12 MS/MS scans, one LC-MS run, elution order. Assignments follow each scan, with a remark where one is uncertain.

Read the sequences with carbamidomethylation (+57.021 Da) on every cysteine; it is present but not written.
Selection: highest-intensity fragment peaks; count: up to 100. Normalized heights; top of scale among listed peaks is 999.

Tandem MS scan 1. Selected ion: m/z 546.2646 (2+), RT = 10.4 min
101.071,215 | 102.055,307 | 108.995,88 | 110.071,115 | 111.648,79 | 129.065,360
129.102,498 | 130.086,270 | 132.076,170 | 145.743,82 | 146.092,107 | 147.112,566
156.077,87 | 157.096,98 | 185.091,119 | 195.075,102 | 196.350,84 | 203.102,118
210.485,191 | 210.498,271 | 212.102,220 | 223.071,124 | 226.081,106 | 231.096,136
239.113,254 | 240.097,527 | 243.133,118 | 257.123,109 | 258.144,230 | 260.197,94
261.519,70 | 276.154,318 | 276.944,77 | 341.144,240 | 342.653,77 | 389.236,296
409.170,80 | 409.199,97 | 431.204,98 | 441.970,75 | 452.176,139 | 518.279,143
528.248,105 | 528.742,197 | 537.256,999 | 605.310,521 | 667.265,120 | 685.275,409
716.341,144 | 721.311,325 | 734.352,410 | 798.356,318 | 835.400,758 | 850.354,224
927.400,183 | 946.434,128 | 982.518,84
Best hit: QQTESELEK (prob. 99%)
Modified residues: none
Calculated monoisotopic mass: 1090.5142 Da
Error: +0.4 ppm
Explained intensity: 67%
Fragment annotation: 101.07 [a1] | 102.06 [Imm-E] | 129.10 [y1-H2O] | 130.09 [y1-NH3] | 147.11 [y1] | 203.10 [int TE-CO] | 231.10 [int TE] | 239.11 [b2-H2O] | 240.10 [b2-NH3] | 243.13 [int EL] | 257.12 [b2] | 258.14 [y2-H2O] | 276.15 [y2] | 341.14 [b3-NH3] | 389.24 [y3] | 409.20 [y7-H2O++] | 518.28 [y4] | 537.26 [precursor-H2O++] | 605.31 [y5] | 685.28 [b6-H2O] | 716.34 [y6-H2O] | 734.35 [y6] | 798.36 [b7-H2O] | 835.40 [y7] | 927.40 [b8-H2O] | 946.43 [y8-NH3]

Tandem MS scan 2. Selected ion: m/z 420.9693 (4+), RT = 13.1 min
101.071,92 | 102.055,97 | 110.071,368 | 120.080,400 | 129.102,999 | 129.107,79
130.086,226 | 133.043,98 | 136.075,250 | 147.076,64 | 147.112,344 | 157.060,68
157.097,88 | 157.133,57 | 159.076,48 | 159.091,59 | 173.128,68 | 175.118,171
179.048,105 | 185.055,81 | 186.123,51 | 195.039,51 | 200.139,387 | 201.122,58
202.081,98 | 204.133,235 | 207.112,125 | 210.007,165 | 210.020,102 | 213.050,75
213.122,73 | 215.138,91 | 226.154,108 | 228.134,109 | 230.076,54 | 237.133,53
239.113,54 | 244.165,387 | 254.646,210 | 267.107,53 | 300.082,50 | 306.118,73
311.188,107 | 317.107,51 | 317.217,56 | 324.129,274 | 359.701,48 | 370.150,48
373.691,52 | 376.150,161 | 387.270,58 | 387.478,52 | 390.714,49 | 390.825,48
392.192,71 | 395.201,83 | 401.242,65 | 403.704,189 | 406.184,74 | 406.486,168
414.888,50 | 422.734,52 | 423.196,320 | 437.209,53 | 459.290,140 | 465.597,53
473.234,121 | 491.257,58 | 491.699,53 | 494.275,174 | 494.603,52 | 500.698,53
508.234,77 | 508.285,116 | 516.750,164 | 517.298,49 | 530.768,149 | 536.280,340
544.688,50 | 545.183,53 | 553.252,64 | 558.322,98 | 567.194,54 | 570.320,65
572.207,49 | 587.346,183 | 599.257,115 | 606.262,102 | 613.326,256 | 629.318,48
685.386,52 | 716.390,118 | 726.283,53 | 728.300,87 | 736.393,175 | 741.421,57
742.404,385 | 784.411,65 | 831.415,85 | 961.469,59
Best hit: GEHVLLSNDEQSKPK (prob. 99%)
Modified residues: none
Calculated monoisotopic mass: 1679.8479 Da
Error: +0.1 ppm
Explained intensity: 41%
Fragment annotation: 101.07 [Imm-Q] | 102.06 [Imm-E] | 110.07 [Imm-H] | 129.10 [y1-H2O] | 130.09 [y1-NH3] | 147.11 [y1] | 159.08 [a2] | 226.15 [y2-H2O] | 244.17 [y2] | 306.12 [b3-H2O] | 317.11 [int SND] | 324.13 [b3] | 395.20 [a4] | 423.20 [b4] | 459.29 [y4] | 473.23 [y8++] | 508.23 [y9-NH3++] | 508.29 [a5] | 516.75 [y9++] | 536.28 [b5] | 570.32 [y5-NH3] | 587.35 [y5] | 716.39 [y6] | 736.39 [b7] | 831.42 [y7]

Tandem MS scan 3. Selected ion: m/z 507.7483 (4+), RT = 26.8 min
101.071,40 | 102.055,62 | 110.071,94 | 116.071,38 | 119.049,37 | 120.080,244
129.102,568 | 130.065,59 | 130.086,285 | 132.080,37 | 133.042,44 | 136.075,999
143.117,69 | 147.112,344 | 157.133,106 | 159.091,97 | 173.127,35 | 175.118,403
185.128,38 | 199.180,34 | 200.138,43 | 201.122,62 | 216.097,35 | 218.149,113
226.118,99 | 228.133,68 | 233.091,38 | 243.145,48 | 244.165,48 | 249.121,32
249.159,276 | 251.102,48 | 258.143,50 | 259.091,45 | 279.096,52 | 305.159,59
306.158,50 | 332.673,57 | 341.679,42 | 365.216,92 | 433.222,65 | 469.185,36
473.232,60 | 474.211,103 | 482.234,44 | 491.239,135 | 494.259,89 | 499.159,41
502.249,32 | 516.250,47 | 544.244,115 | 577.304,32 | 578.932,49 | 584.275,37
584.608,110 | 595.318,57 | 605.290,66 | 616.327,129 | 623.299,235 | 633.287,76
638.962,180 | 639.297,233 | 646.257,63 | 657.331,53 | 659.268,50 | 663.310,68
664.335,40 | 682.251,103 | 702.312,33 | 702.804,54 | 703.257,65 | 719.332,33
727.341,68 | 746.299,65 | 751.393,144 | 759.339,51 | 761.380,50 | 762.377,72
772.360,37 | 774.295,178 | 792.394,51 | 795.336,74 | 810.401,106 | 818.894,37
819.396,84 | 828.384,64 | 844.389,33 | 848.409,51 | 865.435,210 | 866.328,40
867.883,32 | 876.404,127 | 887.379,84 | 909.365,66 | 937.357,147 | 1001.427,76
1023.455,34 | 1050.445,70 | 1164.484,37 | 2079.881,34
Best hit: no confident match

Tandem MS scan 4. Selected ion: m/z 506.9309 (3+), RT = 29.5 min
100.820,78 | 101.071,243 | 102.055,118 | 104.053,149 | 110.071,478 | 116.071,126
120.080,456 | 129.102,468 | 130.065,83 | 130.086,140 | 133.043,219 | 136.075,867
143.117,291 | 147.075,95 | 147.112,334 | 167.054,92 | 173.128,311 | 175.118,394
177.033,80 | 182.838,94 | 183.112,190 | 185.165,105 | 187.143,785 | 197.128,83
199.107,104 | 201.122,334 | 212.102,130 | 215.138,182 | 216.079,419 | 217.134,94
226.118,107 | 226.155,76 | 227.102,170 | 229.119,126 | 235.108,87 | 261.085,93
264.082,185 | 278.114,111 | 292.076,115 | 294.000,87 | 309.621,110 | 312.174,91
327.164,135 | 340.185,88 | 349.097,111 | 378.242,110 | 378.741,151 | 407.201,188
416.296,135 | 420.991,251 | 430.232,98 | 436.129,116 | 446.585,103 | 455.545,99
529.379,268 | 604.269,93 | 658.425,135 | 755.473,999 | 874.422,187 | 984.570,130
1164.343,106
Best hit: no confident match

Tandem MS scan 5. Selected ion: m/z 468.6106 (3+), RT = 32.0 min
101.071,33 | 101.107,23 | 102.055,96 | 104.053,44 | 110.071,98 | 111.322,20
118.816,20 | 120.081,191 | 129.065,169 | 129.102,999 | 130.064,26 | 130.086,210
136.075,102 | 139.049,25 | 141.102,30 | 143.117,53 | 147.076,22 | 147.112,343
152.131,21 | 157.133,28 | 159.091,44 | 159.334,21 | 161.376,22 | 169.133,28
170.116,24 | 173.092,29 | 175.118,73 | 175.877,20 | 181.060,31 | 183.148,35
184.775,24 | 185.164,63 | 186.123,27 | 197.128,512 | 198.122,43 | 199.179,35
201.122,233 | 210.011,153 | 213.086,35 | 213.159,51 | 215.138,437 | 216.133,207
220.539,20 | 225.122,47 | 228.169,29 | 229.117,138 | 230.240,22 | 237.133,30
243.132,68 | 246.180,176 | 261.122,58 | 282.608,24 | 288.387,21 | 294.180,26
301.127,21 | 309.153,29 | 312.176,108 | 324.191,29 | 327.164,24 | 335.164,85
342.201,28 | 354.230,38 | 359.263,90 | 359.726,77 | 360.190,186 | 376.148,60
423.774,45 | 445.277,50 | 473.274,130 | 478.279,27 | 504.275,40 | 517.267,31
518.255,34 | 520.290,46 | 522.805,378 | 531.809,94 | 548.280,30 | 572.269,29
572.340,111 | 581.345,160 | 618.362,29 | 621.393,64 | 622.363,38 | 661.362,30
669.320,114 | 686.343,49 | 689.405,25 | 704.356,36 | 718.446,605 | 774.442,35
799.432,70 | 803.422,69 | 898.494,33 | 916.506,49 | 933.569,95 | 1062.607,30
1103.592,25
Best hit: EIVESKPYVIVK (prob. 99%)
Modified residues: none
Calculated monoisotopic mass: 1402.8072 Da
Error: +2.0 ppm
Explained intensity: 53%
Fragment annotation: 101.11 [Imm-K] | 102.06 [a1] | 129.10 [y1-H2O] | 130.09 [y1-NH3] | 136.08 [Imm-Y] | 147.11 [y1] | 215.14 [a2] | 225.12 [b2-H2O] | 228.17 [y2-H2O] | 243.13 [b2] | 246.18 [y2] | 324.19 [b3-H2O] | 342.20 [b3] | 359.26 [y3] | 359.73 [y6++] | 360.19 [int PYV] | 423.77 [y7++] | 473.27 [int PYVI] | 522.81 [y9-H2O++] | 531.81 [y9++] | 572.34 [y10-H2O++] | 581.35 [y10++] | 621.39 [y5] | 718.45 [y6] | 933.57 [y8] | 1062.61 [y9]

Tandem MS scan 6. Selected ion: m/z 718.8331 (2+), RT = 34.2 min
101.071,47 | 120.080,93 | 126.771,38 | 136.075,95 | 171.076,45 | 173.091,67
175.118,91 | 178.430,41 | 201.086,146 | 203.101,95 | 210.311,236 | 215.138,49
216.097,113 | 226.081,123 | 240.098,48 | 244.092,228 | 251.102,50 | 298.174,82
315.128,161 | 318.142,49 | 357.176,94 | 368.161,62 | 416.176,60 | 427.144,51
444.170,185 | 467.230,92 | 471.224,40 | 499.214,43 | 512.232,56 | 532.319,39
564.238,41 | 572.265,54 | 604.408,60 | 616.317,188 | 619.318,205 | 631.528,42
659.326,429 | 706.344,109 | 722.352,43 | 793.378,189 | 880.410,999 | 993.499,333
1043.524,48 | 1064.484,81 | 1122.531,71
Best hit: AENEISSSPFAER (prob. 99%)
Modified residues: none
Calculated monoisotopic mass: 1435.6579 Da
Error: -4.4 ppm
Explained intensity: 60%
Fragment annotation: 120.08 [Imm-F] | 173.09 [a2] | 175.12 [y1] | 201.09 [b2] | 216.10 [int EN-CO] | 226.08 [int EN-H2O] | 244.09 [int EN] | 315.13 [b3] | 357.18 [int NEI] | 416.18 [a4] | 427.14 [b4-NH3] | 444.17 [b4] | 619.32 [y5] | 706.34 [y6] | 793.38 [y7] | 880.41 [y8] | 993.50 [y9] | 1122.53 [y10]

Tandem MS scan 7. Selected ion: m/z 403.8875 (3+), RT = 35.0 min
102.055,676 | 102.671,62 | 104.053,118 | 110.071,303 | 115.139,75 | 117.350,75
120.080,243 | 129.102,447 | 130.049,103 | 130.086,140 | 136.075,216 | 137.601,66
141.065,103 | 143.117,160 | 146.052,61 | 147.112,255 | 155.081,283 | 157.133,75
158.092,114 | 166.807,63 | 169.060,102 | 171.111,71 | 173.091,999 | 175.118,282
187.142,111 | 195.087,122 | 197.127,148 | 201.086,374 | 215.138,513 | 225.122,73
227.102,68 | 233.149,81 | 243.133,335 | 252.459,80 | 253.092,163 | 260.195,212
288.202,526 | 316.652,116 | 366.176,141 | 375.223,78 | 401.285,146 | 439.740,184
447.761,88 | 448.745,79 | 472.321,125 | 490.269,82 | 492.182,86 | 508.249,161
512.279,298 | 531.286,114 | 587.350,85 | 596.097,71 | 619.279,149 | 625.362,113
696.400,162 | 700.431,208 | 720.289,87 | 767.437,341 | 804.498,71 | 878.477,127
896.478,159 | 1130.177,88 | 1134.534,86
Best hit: AELEAAIHDLK (prob. 99%)
Modified residues: none
Calculated monoisotopic mass: 1208.6401 Da
Error: +0.5 ppm
Explained intensity: 44%
Fragment annotation: 102.06 [Imm-E] | 110.07 [Imm-H] | 129.10 [y1-H2O] | 130.09 [y1-NH3] | 147.11 [y1] | 173.09 [a2] | 201.09 [b2] | 260.20 [y2] | 366.18 [int IHD] | 375.22 [y3] | 439.74 [y8-H2O++] | 448.75 [y8++] | 512.28 [y4] | 625.36 [y5] | 696.40 [y6] | 767.44 [y7] | 896.48 [y8]

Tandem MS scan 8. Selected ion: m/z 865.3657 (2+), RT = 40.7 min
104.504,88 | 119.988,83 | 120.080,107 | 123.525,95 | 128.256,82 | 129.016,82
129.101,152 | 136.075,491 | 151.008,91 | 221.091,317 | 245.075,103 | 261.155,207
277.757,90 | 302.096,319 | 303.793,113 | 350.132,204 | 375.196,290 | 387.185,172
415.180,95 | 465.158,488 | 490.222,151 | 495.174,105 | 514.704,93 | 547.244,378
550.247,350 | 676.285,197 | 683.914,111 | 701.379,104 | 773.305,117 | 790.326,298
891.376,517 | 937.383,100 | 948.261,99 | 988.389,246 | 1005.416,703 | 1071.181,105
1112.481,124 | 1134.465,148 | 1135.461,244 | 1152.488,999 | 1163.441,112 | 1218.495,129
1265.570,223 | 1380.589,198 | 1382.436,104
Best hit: YGEDLFNTNEGDNGGK (prob. 99%)
Modified residues: none
Calculated monoisotopic mass: 1728.7227 Da
Error: -3.4 ppm
Explained intensity: 75%
Fragment annotation: 120.08 [Imm-F] | 129.10 [y1-H2O] | 136.08 [Imm-Y] | 221.09 [b2] | 245.08 [int ED] | 261.16 [y3] | 302.10 [int GED] | 350.13 [b3] | 375.20 [y4] | 415.18 [int GEDL] | 465.16 [b4] | 490.22 [y5] | 547.24 [y6] | 676.29 [y7] | 773.31 [y8-NH3] | 790.33 [y8] | 891.38 [y9] | 988.39 [y10-NH3] | 1005.42 [y10] | 1134.47 [y11-H2O] | 1135.46 [y11-NH3] | 1152.49 [y11] | 1265.57 [y12] | 1380.59 [y13]

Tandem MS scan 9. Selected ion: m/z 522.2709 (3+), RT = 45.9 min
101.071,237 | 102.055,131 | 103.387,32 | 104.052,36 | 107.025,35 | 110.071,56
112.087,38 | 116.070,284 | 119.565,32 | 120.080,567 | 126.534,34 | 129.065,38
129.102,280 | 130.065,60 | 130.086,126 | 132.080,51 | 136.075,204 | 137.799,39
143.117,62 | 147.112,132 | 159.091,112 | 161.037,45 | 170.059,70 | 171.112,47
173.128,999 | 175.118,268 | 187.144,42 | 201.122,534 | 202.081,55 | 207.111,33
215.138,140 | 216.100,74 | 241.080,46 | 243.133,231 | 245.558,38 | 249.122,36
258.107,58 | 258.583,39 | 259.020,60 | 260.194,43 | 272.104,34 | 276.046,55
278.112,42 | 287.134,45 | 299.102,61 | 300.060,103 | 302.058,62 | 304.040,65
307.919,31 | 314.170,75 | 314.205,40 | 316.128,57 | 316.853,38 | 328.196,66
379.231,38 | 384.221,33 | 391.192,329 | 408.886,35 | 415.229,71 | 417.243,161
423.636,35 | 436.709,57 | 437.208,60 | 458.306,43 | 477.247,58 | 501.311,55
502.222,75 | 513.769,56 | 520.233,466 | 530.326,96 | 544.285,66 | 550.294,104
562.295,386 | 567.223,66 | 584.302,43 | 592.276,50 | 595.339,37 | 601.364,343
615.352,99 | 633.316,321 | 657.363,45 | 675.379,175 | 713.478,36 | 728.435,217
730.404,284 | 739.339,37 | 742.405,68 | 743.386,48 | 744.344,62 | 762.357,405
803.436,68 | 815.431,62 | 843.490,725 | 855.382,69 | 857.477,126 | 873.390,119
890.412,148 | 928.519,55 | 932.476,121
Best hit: KAQSFIQELESER (prob. 99%)
Modified residues: none
Calculated monoisotopic mass: 1563.7893 Da
Error: +1.0 ppm
Explained intensity: 35%
Fragment annotation: 101.07 [Imm-Q] | 102.06 [Imm-E] | 112.09 [Imm-R-NH3] | 120.08 [Imm-F] | 175.12 [y1] | 287.13 [y2-NH3] | 328.20 [b3] | 391.19 [y3] | 415.23 [b4] | 436.71 [y7-H2O++] | 437.21 [y7-H2O++ isotope] | 502.22 [y4-H2O] | 520.23 [y4] | 544.29 [b5-H2O] | 562.30 [b5] | 633.32 [y5] | 657.36 [b6-H2O] | 675.38 [b6] | 744.34 [y6-H2O] | 762.36 [y6] | 803.44 [b7] | 873.39 [y7-NH3] | 890.41 [y7] | 932.48 [b8]

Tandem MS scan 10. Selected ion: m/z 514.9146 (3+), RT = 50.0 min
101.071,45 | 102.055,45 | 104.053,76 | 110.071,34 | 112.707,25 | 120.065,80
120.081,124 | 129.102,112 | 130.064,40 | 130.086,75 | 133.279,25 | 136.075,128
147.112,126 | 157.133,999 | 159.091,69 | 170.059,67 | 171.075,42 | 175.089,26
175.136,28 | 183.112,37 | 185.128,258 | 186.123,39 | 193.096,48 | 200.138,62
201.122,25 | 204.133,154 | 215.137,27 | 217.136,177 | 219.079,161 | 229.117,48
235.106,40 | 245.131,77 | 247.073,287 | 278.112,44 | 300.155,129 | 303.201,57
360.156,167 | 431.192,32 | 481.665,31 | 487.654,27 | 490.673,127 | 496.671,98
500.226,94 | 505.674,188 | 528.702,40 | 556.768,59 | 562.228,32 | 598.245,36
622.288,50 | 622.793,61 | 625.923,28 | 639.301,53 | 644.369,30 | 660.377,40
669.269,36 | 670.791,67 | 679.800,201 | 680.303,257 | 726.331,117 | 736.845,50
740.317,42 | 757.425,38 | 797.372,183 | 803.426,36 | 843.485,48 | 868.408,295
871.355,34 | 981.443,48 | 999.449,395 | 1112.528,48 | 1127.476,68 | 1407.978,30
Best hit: ALDMIMAASGEQVGK, carrying a sodium ion in place of a proton (+21.982 Da) at an undetermined site (prob. 90%)
Fragment annotation: 101.07 [Imm-Q] | 104.05 [Imm-M] | 129.10 [y1-H2O] | 130.09 [y1-NH3] | 147.11 [y1] | 157.13 [a2] | 185.13 [b2] | 186.12 [y2-H2O] | 201.12 [int LD-CO] | 204.13 [y2] | 217.14 [int MI-CO] | 219.08 [int DM-CO] | 229.12 [int LD] | 245.13 [int MI] | 247.07 [int DM] | 300.16 [b3] | 303.20 [y3] | 360.16 [int LDM] | 431.19 [b4] | 500.23 [y10++] | 556.77 [y11++] | 622.29 [y12++] | 622.79 [y12++ isotope] | 639.30 [y6] | 670.79 [y13-H2O++] | 679.80 [y13++] | 680.30 [y13++ isotope] | 726.33 [y7] | 797.37 [y8] | 868.41 [y9] | 981.44 [y10-H2O] | 999.45 [y10] | 1112.53 [y11]

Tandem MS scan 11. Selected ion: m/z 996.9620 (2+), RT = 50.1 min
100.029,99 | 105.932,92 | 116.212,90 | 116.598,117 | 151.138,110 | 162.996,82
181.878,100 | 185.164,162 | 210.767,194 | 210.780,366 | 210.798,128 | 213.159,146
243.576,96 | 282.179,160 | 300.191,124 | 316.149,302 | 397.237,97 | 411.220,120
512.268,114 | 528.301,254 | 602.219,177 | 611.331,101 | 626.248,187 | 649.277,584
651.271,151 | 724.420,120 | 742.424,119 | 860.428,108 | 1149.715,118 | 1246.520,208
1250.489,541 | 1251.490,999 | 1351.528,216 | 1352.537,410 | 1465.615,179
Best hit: LVSLDITPCSEQ[Deamidated]PCNMK (prob. 80%); LVSLDITPCSEQPCNMK isolated at M+1 (prob. 5%)
A deamidated peptide is hard to tell from a heavier isotope of the unmodified one.
Fragment annotation, assuming the first: 185.16 [a2] | 213.16 [b2] | 282.18 [b3-H2O] | 300.19 [b3] | 316.15 [int SLD] | 528.30 [b5] | 626.25 [y10++] | 649.28 [y5] | 724.42 [b7-H2O] | 742.42 [b7] | 1251.49 [y10] | 1352.54 [y11] | 1465.62 [y12]

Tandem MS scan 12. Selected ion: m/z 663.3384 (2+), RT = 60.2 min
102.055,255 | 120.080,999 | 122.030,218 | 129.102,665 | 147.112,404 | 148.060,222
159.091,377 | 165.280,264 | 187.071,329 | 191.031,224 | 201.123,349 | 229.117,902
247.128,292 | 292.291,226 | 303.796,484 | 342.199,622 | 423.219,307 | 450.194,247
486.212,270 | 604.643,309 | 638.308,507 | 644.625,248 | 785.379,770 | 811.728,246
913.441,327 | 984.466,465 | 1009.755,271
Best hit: LDLAQFSQFQ[Deamidated]K (prob. 95%)
Modified residues: deamidation on Q10
Calculated monoisotopic mass: 1324.6663 Da
Error: -3.1 ppm
Explained intensity: 59%
Fragment annotation: 120.08 [Imm-F] | 129.10 [y1-H2O] | 147.11 [y1] | 201.12 [a2] | 229.12 [b2] | 342.20 [b3] | 423.22 [y3] | 638.31 [y5] | 785.38 [y6] | 913.44 [y7] | 984.47 [y8]

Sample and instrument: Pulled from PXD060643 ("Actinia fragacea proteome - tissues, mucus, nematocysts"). Taxon: Actinia fragacea. The sample: extract: SDT buffer protein extract, trypsin digest. Protease: trypsin. Data were collected on Q Exactive HF.